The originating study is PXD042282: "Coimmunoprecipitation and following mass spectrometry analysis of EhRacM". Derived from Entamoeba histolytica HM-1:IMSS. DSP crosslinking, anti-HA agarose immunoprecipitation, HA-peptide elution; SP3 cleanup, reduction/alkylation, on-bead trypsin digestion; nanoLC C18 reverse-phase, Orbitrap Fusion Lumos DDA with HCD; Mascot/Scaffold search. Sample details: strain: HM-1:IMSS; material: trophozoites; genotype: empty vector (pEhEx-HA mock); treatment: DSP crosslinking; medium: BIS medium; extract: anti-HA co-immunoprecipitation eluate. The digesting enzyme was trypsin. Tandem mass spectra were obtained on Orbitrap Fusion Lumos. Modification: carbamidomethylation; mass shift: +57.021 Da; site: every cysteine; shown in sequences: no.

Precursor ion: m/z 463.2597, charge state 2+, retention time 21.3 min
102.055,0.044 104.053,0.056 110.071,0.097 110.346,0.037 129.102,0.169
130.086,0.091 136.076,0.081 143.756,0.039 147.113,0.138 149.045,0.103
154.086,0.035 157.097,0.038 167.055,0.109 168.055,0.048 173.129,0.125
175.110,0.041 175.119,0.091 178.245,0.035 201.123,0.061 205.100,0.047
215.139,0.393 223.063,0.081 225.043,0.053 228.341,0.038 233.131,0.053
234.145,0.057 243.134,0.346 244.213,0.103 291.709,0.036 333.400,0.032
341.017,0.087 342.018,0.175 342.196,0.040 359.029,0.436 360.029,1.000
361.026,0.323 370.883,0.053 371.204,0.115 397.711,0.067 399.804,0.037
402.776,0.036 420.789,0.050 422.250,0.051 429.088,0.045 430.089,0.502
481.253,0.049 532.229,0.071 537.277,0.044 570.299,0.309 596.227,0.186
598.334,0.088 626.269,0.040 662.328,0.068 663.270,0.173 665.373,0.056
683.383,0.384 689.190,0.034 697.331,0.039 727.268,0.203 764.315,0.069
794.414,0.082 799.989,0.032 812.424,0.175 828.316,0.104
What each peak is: 147.113 -> y1 +K, 234.145 -> y2 +S, 371.204 -> y3 +H, 570.299 -> y5 +AQ, 683.383 -> y6 +I, 342.196 -> y6++, 812.424 -> y7 +E, 243.134 -> b2 +IE, 129.102 -> y1-H2O, 130.086 -> y1-NH3, 481.253 -> y4-H2O, 665.373 -> y6-H2O, 794.414 -> y7-H2O, 397.711 -> y7-H2O++, 215.139 -> a2, 102.055 -> E immonium, 110.071 -> H immonium
Best match: IEIAQHSK
Confidence: almost certain
Other possibilities: none close
Modifications: none
Chemical formula: C40H68N12O13
Precursor mass error: +2.1 ppm
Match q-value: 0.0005